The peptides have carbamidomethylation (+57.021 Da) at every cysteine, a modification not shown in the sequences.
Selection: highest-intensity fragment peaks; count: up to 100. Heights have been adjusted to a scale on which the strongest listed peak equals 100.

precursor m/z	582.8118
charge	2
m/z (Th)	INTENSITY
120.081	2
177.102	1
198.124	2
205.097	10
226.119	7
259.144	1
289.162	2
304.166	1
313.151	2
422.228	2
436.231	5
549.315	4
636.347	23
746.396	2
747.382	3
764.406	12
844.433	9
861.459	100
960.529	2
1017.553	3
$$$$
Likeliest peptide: FGVPQSLFGGR
Confidence: confident
Molecular formula: C54H81N15O14; Precursor error: +0.3 ppm; Intensity explained: 99%; Backbone bonds with an ion: 8 of 10; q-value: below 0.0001; Taxon: Trichoplusia ni; Measured neutral mass: 1163.609 Da
Marked peaks: immonium F at 120.08; a2 at 177.10; internal PQ-CO at 198.12; b2 at 205.10; internal PQ at 226.12; y3 at 289.16; b3 at 304.17; internal PQS at 313.15; y8-H2O^2 at 422.23; y4 at 436.23; y5 at 549.32; y6 at 636.35; y7-H2O at 746.40; y7-NH3 at 747.38; y7 at 764.41; y8-NH3 at 844.43; y8 at 861.46; y9 at 960.53; y10 at 1017.55

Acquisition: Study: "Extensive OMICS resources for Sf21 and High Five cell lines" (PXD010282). The study's record names Spodoptera frugiperda and Trichoplusia ni. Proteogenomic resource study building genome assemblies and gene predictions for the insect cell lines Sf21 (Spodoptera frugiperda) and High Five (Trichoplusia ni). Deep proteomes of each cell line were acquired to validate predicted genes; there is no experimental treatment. Conditions of this sample: strain: High Five; material: cells; extract: tryptic peptides, high pH reversed-phase prefractionated; method: MaxQuant Andromeda peak list, HCD FTMS. Proteins were digested with trypsin. Fragments with a clear isotope pattern were recalculated as singly charged ions.